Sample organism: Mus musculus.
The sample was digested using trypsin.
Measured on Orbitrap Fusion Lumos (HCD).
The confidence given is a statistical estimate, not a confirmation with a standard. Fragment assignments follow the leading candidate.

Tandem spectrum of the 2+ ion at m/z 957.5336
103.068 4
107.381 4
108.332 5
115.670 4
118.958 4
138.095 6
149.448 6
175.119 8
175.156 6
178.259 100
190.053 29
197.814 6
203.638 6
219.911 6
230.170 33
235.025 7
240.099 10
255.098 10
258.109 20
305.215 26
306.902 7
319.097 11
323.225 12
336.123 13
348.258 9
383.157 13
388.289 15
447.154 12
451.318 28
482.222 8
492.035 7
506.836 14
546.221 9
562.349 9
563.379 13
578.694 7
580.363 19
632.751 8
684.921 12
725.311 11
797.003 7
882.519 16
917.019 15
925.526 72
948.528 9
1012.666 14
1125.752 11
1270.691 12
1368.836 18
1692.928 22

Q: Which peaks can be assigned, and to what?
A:
precursor-CH4SO^2	925.526
b(1)	190.053
y(1)	451.318
intact tag	305.215
y(2)	580.363
y(6)	1368.836
y(3)	1012.666
b(3)-CH4SO	383.157
y(6)^2	684.921
b(3)	447.154
b(8)-CH4SO	1270.691
b(6)-CH4SO	725.311
y(4)	1125.752
b(2)	319.097
b(2)-CH4SO	255.098
y(2)-H2O	562.349
b(4)	546.221
precursor-H2O^2	948.528
b(4)-CH4SO	482.222

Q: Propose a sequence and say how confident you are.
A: [Acetyl]-M[Oxidation]EQVNELK[TMTpro]EK[TMTpro]
Reliability: firm

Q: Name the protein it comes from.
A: Stress-induced-phosphoprotein 1 (Stip1, Q60864), residues 1 to 10.

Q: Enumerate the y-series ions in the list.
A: y1, y2, y3, y4 and y6.